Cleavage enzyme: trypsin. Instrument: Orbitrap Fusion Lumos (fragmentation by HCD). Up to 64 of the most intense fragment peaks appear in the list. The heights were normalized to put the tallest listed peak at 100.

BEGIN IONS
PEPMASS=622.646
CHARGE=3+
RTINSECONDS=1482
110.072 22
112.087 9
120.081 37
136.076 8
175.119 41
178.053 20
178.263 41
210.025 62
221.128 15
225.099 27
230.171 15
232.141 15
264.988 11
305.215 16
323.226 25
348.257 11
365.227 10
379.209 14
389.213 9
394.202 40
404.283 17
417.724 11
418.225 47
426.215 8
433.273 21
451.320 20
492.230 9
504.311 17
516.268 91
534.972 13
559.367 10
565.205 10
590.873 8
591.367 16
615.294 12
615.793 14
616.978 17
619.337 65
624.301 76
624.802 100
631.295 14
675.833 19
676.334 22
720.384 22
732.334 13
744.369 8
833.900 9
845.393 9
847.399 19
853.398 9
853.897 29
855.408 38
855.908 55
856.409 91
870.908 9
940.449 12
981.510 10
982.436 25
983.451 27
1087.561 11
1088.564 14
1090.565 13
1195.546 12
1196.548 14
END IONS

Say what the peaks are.
624.802 y10²⁺ isotope, 516.268 y4, 624.301 y10²⁺, 619.337 b3, 175.119 y1, 394.202 y6²⁺, 120.081 imm. F, 110.072 imm. H, 720.384 b4, 676.334 b9²⁺ isotope, 433.273 b1, 675.833 b9²⁺, 504.311 b2, 305.215 whole tag, 232.141 y2, 631.295 y5, 615.793 y10-H2O²⁺ isotope, 379.209 y3, 615.294 y10-H2O²⁺, 112.087 imm. R-NH3, 744.369 b10²⁺

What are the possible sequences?
[+304.2071]-QADTFPDRDHFGR
How sure: 0.99

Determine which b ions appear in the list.
b1, b2, b3, b4, b9 and b10.

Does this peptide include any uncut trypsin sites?
Total missed: 1 (after R8).